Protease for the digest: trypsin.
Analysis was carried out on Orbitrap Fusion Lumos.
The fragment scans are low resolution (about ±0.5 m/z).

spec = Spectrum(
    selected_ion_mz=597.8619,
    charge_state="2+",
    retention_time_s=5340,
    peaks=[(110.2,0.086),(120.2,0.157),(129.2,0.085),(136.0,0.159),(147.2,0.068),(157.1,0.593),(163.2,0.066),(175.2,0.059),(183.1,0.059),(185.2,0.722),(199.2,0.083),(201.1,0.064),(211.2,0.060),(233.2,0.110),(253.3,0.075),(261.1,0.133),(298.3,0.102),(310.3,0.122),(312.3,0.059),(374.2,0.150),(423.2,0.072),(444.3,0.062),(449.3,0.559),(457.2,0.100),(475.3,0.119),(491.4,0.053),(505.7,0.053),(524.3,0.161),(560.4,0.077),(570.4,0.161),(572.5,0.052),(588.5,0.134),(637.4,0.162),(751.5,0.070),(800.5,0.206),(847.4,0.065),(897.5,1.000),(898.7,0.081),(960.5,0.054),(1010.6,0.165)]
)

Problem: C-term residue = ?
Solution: K = lysine.

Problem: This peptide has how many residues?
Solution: Number of residues: 10.

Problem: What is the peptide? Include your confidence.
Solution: ALLPYLTLYK (almost certain)

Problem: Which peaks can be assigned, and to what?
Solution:
129.2 → y1-H2O
136.0 → immonium Y
147.2 → y1
157.1 → a2
185.2 → b2
298.3 → b3
310.3 → y2
423.2 → y3
449.3 → y7²⁺
505.7 → y8²⁺
524.3 → y4
637.4 → y5
800.5 → y6
897.5 → y7
898.7 → y7 isotope
1010.6 → y8

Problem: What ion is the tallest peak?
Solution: The ion at m/z 897.5 is y7, corresponding to the last 7 residues (PYLTLYK), charge 1+.